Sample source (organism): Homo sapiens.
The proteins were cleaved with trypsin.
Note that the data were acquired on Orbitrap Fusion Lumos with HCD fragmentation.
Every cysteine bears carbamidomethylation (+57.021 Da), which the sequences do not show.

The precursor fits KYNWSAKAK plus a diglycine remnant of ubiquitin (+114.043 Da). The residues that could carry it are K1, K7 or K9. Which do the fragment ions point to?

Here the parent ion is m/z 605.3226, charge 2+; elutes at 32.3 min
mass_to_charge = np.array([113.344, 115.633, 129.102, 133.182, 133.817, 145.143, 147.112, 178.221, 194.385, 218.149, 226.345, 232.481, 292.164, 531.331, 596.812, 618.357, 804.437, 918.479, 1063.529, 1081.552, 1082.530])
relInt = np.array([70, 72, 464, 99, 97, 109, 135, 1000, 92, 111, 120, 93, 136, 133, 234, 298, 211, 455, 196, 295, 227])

The modification sits at K7, so the peptide is KYNWSAK[GG]AK. Compatible with y1 at 147.112 and y2 at 218.149: K7. Not compatible: K9. y5 at 618.357, y7 at 918.479 and y8 at 1081.552 can be matched with the modification on K7, but not with it on K1.

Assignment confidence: 99%
Marked peaks:
129.102: y1-H2O
147.112: y1
218.149: y2
292.164: b2
531.331: y4
596.812: prec-NH3++
618.357: y5
804.437: y6
918.479: y7
1063.529: b8
1081.552: y8